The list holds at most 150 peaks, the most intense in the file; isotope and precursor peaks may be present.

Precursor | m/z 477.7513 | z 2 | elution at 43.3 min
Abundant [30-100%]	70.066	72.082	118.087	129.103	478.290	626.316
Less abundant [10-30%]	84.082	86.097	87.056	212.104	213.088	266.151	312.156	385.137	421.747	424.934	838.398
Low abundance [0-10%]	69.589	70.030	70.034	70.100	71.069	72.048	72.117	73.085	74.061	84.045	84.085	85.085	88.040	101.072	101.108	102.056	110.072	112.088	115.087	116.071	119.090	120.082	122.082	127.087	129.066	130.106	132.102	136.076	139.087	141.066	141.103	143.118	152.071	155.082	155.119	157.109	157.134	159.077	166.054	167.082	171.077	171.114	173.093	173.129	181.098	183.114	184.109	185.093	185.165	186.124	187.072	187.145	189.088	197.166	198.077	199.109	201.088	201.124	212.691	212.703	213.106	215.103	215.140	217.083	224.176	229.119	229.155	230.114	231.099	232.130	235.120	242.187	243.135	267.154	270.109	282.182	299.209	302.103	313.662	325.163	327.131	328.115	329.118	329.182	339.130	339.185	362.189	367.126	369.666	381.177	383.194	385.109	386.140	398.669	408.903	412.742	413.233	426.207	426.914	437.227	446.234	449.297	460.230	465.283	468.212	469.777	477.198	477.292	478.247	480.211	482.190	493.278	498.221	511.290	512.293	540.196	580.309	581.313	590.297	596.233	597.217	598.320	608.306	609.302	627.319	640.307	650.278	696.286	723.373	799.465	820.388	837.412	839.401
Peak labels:
118.087: y1
232.130: y2
329.182: y3
242.187: b2
299.209: b3
511.290: b5
626.316: b6
313.662: b6(2+)
723.373: b7
362.189: b7(2+)
837.412: b8
215.103: y2-NH3
312.156: y3-NH3
696.286: y7-NH3
224.176: b2-H2O
282.182: b3-NH3
493.278: b5-H2O
608.306: b6-H2O
820.388: b8-NH3
101.108: a1
598.320: a6
127.087: int(GP-CO)
143.118: int(LG-CO)
155.082: int(GP)
171.114: int(LG)
184.109: int(PN-CO)
185.093: int(PD-CO)
212.104: int(PN)
213.088: int(PD)
270.109: int(GPD)
327.131: int(DPN)
328.115: int(PDD)
383.194: int(LGPD)
385.137: int(GPDD)
70.066: imm P
72.082: imm V
84.082: imm K-NH3
86.097: imm L/I
87.056: imm N
88.040: imm D
71.069: imm P iso1
73.085: imm V iso1
85.085: imm K-NH3 iso1
119.090: y1 iso1
329.118: int(PDD) iso1
386.140: int(GPDD) iso1
512.293: b5 iso1
627.319: b6 iso1
Candidate: KLGPDDPNV
Confidence: almost certain, 99%
PTMs: none
Molecular formula: C41H67N11O15
Error: +6.5 ppm
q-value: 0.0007
Source protein: Kinesin light chain 1 (KLC1, Q07866)
Position in protein: 372-380
Species: Homo sapiens

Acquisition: The sample derives from Homo sapiens. Digestion protocol: none (no protease). Instrument: Q Exactive HF, HCD.